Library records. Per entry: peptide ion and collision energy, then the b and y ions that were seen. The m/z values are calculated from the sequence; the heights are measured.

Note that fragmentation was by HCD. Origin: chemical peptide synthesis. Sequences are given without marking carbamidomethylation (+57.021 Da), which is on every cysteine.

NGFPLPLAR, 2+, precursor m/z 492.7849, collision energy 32
172.072 ... 20 <b2>
175.119 ... 3 <y1>
228.650 ... 2 <y4++>
246.156 ... 1 <y2>
285.192 ... 1 <y5++>
319.140 ... 29 <b3>
333.719 ... 5 <y6++>
359.240 ... 1 <y3>
407.253 ... 1 <y7++>
416.193 ... 1 <b4>
456.293 ... 18 <y4>
569.377 ... 4 <y5>
666.430 ... 100 <y6>
813.498 ... 2 <y7>
870.520 ... 1 <y8>

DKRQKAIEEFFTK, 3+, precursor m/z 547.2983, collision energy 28
147.113 ... 58 <y1>
244.129 ... 6 <b2>
248.160 ... 31 <y2>
328.696 ... 73 <b5++>
364.214 ... 79 <b6++>
395.229 ... 10 <y3>
400.230 ... 5 <b3>
420.756 ... 100 <b7++>
457.237 ... 9 <y7++>
485.277 ... 35 <b8++>
528.289 ... 12 <b4>
542.297 ... 50 <y4>
549.799 ... 37 <b9++>
623.333 ... 52 <b10++>
656.384 ... 22 <b5>
671.340 ... 33 <y5>
696.867 ... 64 <b11++>
698.883 ... 20 <y11++>
727.421 ... 16 <b6>
747.391 ... 73 <b12++>
800.383 ... 72 <y6>
840.505 ... 6 <b7>
913.467 ... 47 <y7>
984.504 ... 21 <y8>

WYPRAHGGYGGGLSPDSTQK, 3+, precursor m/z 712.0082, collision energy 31
147.113 ... 11 <y1>
275.171 ... 7 <y2>
338.169 ... 8 <y6++>
350.150 ... 12 <b2>
376.219 ... 6 <y3>
381.685 ... 3 <y7++>
406.204 ... 5 <b6++>
434.714 ... 5 <b7++>
463.251 ... 21 <y4>
544.757 ... 6 <b9++>
573.267 ... 8 <b10++>
578.278 ... 5 <y5>
601.778 ... 5 <b11++>
603.304 ... 3 <b4>
630.289 ... 25 <b12++>
674.341 ... 4 <b5>
675.331 ... 48 <y6>
686.831 ... 8 <b13++>
730.347 ... 14 <b14++>
730.842 ... 12 <y15++>
762.363 ... 37 <y7>
811.400 ... 12 <b6>
836.387 ... 7 <b16++>
844.411 ... 3 <y17++>
875.447 ... 9 <y8>
879.903 ... 4 <b17++>
892.937 ... 100 <y18++>
925.443 ... 6 <b8>
930.427 ... 3 <b18++>
932.468 ... 8 <y9>
974.469 ... 14 <y19++>
989.490 ... 12 <y10>
1046.511 ... 22 <y11>
1088.506 ... 3 <b9>
1209.575 ... 4 <y12>
1259.570 ... 3 <b12>
1323.618 ... 10 <y14>
1459.687 ... 2 <b14>

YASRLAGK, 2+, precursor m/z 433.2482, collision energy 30
147.113 ... 26 <y1>
204.134 ... 28 <y2>
235.108 ... 23 <b2>
275.171 ... 8 <y3>
316.198 ... 5 <y6++>
331.685 ... 1 <b6++>
351.716 ... 18 <y7++>
388.255 ... 4 <y4>
478.241 ... 12 <b4>
544.357 ... 5 <y5>
591.325 ... 8 <b5>
631.389 ... 95 <y6>
662.362 ... 26 <b6>
702.426 ... 100 <y7>
719.383 ... 35 <b7>

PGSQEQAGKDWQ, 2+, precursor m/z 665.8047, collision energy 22
147.076 ... 54 <y1>
155.081 ... 5 <b2>
242.114 ... 7 <b3>
333.156 ... 65 <y2>
370.172 ... 22 <b4>
448.183 ... 16 <y3>
499.215 ... 32 <b5>
499.731 ... 6 <b10++>
576.278 ... 6 <y4>
592.770 ... 100 <b11++>
627.273 ... 29 <b6>
633.299 ... 47 <y5>
698.310 ... 39 <b7>
704.336 ... 39 <y6>
832.395 ... 31 <y7>
883.427 ... 34 <b9>
961.437 ... 26 <y8>
998.454 ... 58 <b10>
1176.528 ... 5 <y10>
1184.533 ... 46 <b11>

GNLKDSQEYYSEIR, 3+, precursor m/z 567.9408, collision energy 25
172.072 ... 12 <b2>
175.119 ... 4 <y1>
252.642 ... 1 <y4++>
285.156 ... 5 <b3>
288.203 ... 15 <y2>
308.158 ... 1 <b6++>
334.174 ... 14 <y5++>
372.188 ... 5 <b7++>
413.251 ... 1 <b4>
415.706 ... 9 <y6++>
417.246 ... 11 <y3>
436.709 ... 13 <b8++>
480.227 ... 1 <y7++>
504.278 ... 80 <y4>
518.241 ... 4 <b9++>
528.278 ... 2 <b5>
544.256 ... 1 <y8++>
599.772 ... 1 <b10++>
615.310 ... 4 <b6>
643.288 ... 1 <b11++>
667.341 ... 100 <y5>
709.333 ... 9 <y11++>
743.368 ... 16 <b7>
765.875 ... 9 <y12++>
830.404 ... 37 <y6>
872.411 ... 46 <b8>
959.447 ... 11 <y7>
1035.474 ... 13 <b9>
1289.564 ... 1 <y10>
1414.612 ... 1 <b12>

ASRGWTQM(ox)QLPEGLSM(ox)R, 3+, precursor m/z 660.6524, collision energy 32
159.076 ... 1 <b2>
175.119 ... 6 <y1>
315.178 ... 2 <b3>
394.196 ... 7 <b7++>
403.197 ... 22 <y7++>
409.186 ... 2 <y3>
459.739 ... 2 <y8++>
467.714 ... 22 <b8++>
531.743 ... 18 <b9++>
558.278 ... 12 <b5>
579.292 ... 15 <y5>
588.285 ... 10 <b10++>
659.326 ... 8 <b6>
661.316 ... 41 <y11++>
708.334 ... 9 <y6>
787.385 ... 22 <b7>
805.387 ... 100 <y7>
918.471 ... 7 <y8>
934.420 ... 13 <b8>
1046.530 ... 4 <y9>
1062.479 ... 16 <b9>
1175.563 ... 10 <b10>

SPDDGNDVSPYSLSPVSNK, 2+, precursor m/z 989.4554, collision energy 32
147.113 ... 6 <y1>
185.092 ... 13 <b2>
261.156 ... 12 <y2>
300.119 ... 14 <b3>
348.188 ... 36 <y3>
415.146 ... 16 <b4>
447.256 ... 5 <y4>
472.167 ... 6 <b5>
544.309 ... 100 <y5>
586.210 ... 9 <b6>
631.341 ... 47 <y6>
701.237 ... 30 <b7>
744.425 ... 13 <y7>
800.306 ... 12 <b8>
831.457 ... 23 <y8>
887.338 ... 9 <b9>
945.939 ... 2 <y18++>
994.520 ... 5 <y9>
1091.573 ... 61 <y10>
1147.454 ... 3 <b11>
1178.605 ... 54 <y11>
1277.674 ... 14 <y12>
1347.570 ... 2 <b13>
1392.701 ... 7 <y13>
1506.743 ... 3 <y14>
1563.765 ... 5 <y15>
1630.723 ... 1 <b16>
1678.792 ... 2 <y16>

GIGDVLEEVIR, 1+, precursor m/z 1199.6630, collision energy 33
171.113 ... 4 <b2>
175.119 ... 58 <y1>
228.134 ... 1 <b3>
288.203 ... 11 <y2>
343.161 ... 14 <b4>
387.271 ... 29 <y3>
442.230 ... 18 <b5>
516.314 ... 41 <y4>
555.314 ... 5 <b6>
645.357 ... 6 <y5>
684.356 ... 7 <b7>
758.441 ... 6 <y6>
813.399 ... 10 <b8>
857.509 ... 100 <y7>
912.467 ... 8 <b9>
972.536 ... 4 <y8>
1025.551 ... 2 <b10>
1029.557 ... 3 <y9>
1142.642 ... 1 <y10>

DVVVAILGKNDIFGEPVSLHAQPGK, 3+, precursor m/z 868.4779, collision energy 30
147.113 ... 9 <y1>
204.134 ... 9 <y2>
215.103 ... 75 <b2>
301.187 ... 91 <y3>
314.171 ... 99 <b3>
319.174 ... 2 <y6++>
413.239 ... 46 <b4>
419.233 ... 10 <y8++>
429.246 ... 9 <y4>
468.767 ... 5 <y9++>
484.277 ... 74 <b5>
500.283 ... 22 <y5>
517.293 ... 100 <y10++>
562.819 ... 11 <b11++>
581.814 ... 2 <y11++>
597.361 ... 50 <b6>
610.325 ... 8 <y12++>
637.342 ... 28 <y6>
683.859 ... 11 <y13++>
692.895 ... 1 <b13++>
710.445 ... 14 <b7>
721.406 ... 2 <b14++>
750.426 ... 10 <y7>
767.466 ... 5 <b8>
797.915 ... 2 <y15++>
837.458 ... 34 <y8>
854.936 ... 2 <y16++>
918.984 ... 5 <y17++>
936.526 ... 13 <y9>
947.495 ... 26 <y18++>
1004.037 ... 22 <y19++>
1009.604 ... 3 <b10>
1033.579 ... 100 <y10>
1052.575 ... 5 <b20++>
1060.579 ... 16 <y20++>
1088.094 ... 6 <b21++>
1096.097 ... 28 <y21++>
1124.631 ... 38 <b11>
1145.631 ... 17 <y22++>
1152.123 ... 7 <b22++>
1162.621 ... 7 <y11>
1195.166 ... 3 <y23++>
1219.643 ... 32 <y12>
1237.715 ... 20 <b12>
1366.711 ... 21 <y13>
1384.783 ... 2 <b13>
1441.805 ... 2 <b14>
1479.795 ... 3 <y14>
1570.848 ... 7 <b15>
1594.822 ... 5 <y15>
1708.865 ... 2 <y16>